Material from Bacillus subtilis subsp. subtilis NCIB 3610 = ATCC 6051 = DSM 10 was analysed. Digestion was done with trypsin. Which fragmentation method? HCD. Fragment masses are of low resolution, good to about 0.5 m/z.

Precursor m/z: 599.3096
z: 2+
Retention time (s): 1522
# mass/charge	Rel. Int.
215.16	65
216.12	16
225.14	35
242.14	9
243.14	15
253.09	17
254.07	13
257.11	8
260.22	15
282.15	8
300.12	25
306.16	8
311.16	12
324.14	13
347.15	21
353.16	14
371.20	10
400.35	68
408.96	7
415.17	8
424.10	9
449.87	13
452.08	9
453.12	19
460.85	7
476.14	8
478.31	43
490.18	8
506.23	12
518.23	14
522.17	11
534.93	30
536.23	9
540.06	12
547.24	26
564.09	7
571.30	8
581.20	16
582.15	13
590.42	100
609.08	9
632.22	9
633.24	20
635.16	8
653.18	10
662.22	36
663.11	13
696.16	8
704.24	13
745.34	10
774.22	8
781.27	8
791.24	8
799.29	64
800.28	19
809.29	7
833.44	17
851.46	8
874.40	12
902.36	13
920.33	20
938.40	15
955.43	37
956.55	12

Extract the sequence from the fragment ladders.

A neutral mass of 1196.605 Da follows from the precursor at m/z 599.3096 with charge 2+.

y series (read from the C-terminus; start 19.018, water plus a proton):
y2 260.22: +241.20 = a gap that could be K/Q + L/I
y3 347.15: +86.93 = S
y4 476.14: +128.99 = E
y5 547.24: +71.10 = A
y6 662.22: +114.98 = D
y7 799.29: +137.07 = H
y? 955.43: +156.14 = a gap that could be R, or G + V
Difference between MH+ and the last y ion: 242.18 = a gap that could be E + L/I, or K/Q + N

b ions read from the N-terminal end; the starting point is a proton (1.007):
b? 300.12: +299.11 = a gap that could be L/I + W
b? 536.23: +236.11 = a gap that could be H + V
b? 851.46: +315.23 = a gap that could be E + W
b? 938.40: +86.94 = S
Whole peptide (MH+, less water) minus the last b ion: 241.20 = a gap that could be K/Q + L/I

From b 300.12, y 955.43 and the neutral mass: 56.93 = G
From b 300.12, y 799.29 and the neutral mass: 99.21 = V

Partial sequence: <242.18>GVHDAES<241.20>.

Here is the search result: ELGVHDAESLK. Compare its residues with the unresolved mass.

The gap of 242.18 is EL, calculated 242.127.
The gap of 241.20 is LK, calculated 241.179.
The peptide's calculated mass is 1196.604 Da.

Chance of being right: 0.99
Matched peaks: a2+ = 215.16, b2-H2O+ = 225.14, y2-H2O+ = 242.14, b2+ or y2-NH3+ = 243.14, y2+ = 260.22, b3-H2O+ = 282.15, b3+ = 300.12, y3+ = 347.15, a4+ = 371.20, y7++ = 400.35, y8++ = 449.87, y4+ = 476.14, y9++ = 478.31, b5-H2O+ = 518.23, y10++ = 534.93, b5+ = 536.23, y5+ = 547.24, p-H2O++ = 590.42, b6-H2O+ = 633.24, y6+ = 662.22, y6+ iso1 = 663.11, b7-H2O+ = 704.24, y7+ = 799.29, y7+ iso1 = 800.28, b8+ = 851.46, b9-H2O+ = 920.33, b9+ = 938.40, y9+ = 955.43, y9+ iso1 = 956.55